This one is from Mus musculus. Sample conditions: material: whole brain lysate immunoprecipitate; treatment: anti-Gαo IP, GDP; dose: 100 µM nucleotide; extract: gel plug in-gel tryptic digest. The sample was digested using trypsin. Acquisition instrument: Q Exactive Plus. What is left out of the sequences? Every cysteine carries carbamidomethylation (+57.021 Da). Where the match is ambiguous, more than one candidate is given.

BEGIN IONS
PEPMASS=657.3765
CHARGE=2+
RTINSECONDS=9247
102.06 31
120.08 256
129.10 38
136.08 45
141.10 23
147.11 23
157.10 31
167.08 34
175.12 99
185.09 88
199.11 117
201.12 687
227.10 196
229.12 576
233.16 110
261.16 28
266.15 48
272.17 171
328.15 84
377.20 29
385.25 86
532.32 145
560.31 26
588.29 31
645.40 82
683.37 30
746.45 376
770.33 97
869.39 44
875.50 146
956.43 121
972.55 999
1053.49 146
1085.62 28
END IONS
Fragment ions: [(102.06, "imm E"), (120.08, "imm F"), (175.12, "y1"), (199.11, "internal PE-28"), (201.12, "a2"), (227.10, "internal PE"), (229.12, "b2"), (233.16, "internal LF-28"), (261.16, "internal LF"), (272.17, "y2"), (328.15, "internal PET"), (385.25, "y3"), (532.32, "y4"), (645.40, "y5"), (746.45, "y6"), (875.50, "y7"), (972.55, "y8"), (1085.62, "y9")]
Proposed peptide: DIIPETLFIPR - near certain
PTMs: none
Theoretical neutral mass: 1312.7391 Da
Mass error: -0.5 ppm
Bond coverage: 9 of 10
Protein: Cadherin-10 (Cdh10, P70408)
Taxon: Mus musculus
Precursor neutral mass: 1312.738 Da